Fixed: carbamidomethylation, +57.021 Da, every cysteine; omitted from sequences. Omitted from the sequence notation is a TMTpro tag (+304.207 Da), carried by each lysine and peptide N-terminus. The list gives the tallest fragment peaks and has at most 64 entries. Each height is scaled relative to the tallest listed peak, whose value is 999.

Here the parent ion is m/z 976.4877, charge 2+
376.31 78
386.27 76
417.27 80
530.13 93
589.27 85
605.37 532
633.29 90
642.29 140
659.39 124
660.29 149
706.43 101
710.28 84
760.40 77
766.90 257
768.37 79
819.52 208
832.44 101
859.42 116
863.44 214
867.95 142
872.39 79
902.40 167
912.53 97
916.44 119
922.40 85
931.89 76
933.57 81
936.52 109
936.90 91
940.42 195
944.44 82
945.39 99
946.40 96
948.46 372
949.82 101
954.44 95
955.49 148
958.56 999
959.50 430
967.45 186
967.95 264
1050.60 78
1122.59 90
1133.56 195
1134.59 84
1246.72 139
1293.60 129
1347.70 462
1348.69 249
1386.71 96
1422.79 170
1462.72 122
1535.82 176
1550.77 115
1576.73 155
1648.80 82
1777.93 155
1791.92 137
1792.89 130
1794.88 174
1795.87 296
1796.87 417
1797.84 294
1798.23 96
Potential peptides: {"ANDTICANELEIER": "98%"}
Modifications: only the fixed ones; Calculated mass: 1950.9641 Da; Mass error: -1.7 ppm; Share of listed intensity explained: 35%; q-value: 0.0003; From protein: Centrosomal protein of 63 kDa (CEP63, Q96MT8); Location: 216-229; Precursor neutral mass: 1950.961 Da; Order taken from the database: C6-A7, N8-E9, L10-E11
Peaks accounted for: {"y3": 417.27, "y5": 659.39, "y7": 902.40, "y9": 1133.56, "y10": 1246.72, "y11": 1347.70, "y12": 1462.72, "y13": 1576.73, "b1": 376.31, "b3": 605.37, "b4": 706.43, "b5": 819.52, "b7": 1050.60, "b9": 1293.60, "b11": 1535.82, "b12": 1648.80, "b13": 1777.93, "y5-NH3": 642.29, "y8-H2O": 955.49, "precursor-H2O++": 967.45, "y9 isotope": 1134.59, "y11 isotope": 1348.69}

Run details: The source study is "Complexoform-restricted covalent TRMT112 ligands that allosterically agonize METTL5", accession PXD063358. The sample under study is from Homo sapiens. Conditions of this sample: strain: Ramos; material: cells; extract: streptavidin enrichment of probe-labelled proteins (protein-directed ABPP); method: TMT multiplex, MS3, Orbitrap; multiplexed conditions: DMSO or competitors FWG-1A, FWG-1B, FWG-2A, FWG-2B (50 µM, 3 h) followed by alkyne probes FWG-3A, FWG-3B, FWG-4A, FWG-4B (10 µM, 1 h); fraction: 03. Proteolysis: trypsin. Fragmentation was done with CID. Fragment tolerance: 0.5 m/z.